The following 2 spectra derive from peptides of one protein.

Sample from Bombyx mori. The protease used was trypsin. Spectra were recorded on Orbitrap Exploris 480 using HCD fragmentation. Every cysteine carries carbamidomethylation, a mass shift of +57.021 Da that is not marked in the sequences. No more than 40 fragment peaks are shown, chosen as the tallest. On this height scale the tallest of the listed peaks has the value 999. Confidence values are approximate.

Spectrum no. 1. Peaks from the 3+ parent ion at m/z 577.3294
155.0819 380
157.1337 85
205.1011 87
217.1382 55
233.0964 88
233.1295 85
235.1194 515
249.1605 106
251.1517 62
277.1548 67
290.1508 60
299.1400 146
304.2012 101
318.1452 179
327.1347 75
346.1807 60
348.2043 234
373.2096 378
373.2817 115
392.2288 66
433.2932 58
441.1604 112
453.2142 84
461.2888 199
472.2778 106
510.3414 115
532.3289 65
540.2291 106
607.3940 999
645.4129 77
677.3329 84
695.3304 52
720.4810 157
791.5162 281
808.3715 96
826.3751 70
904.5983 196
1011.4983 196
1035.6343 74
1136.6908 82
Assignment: GPYYLTMLAIPHLIK - 99%
Fragment annotation: y3 = 373.2817, y4 = 510.3414, y5 = 607.3940, y5²⁺ = 304.2012, y6 = 720.4810, y7 = 791.5162, y8 = 904.5983, y9 = 1035.6343, y10 = 1136.6908, b2 = 155.0819, b3 = 318.1452, b7 = 826.3751, b6-H2O = 677.3329, b7-H2O = 808.3715, a3 = 290.1508, int(TM-CO) = 205.1011, int(TM) = 233.0964, int(PH) = 235.1194, int(YL-CO) = 249.1605, int(HL) = 251.1517, int(YL) = 277.1548, int(YY-CO) = 299.1400, int(YY) = 327.1347, int(LTM) = 346.1807, int(IPH) = 348.2043, int(IPHL) = 461.2888

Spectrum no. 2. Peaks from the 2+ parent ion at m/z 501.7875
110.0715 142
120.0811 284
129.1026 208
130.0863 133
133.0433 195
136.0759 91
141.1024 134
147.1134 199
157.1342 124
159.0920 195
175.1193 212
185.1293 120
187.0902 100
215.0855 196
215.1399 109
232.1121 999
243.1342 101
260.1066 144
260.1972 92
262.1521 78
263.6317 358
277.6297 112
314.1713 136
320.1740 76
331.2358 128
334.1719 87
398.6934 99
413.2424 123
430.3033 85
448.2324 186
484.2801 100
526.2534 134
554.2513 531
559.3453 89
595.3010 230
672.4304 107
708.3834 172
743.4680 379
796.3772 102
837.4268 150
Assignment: CVALEVALK - 99%
Fragment annotation: y1 = 147.1134, y2 = 260.1972, y3 = 331.2358, y4 = 430.3033, y5 = 559.3453, y6 = 672.4304, y7 = 743.4680, b2 = 260.1066, y1-H2O = 129.1026, y1-NH3 = 130.0863, a1 = 133.0433, a2 = 232.1121, int(ALE) = 314.1713, int(VALE) = 413.2424
Probable co-eluting peptide: MREHLELFWSR [z=3] - y1 = 175.1193, y2 = 262.1521, y3 = 448.2324, b4 = 554.2513, y4 = 595.3010, y5 = 708.3834, b6 = 796.3772, y6 = 837.4268

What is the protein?
Short-chain dehydrogenease/reductase 2 (692845, Q2F651).

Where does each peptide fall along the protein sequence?
GPYYLTMLAIPHLIK (118-132), CVALEVALK (168-176).

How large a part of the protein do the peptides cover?
24 out of 259 residues (9%).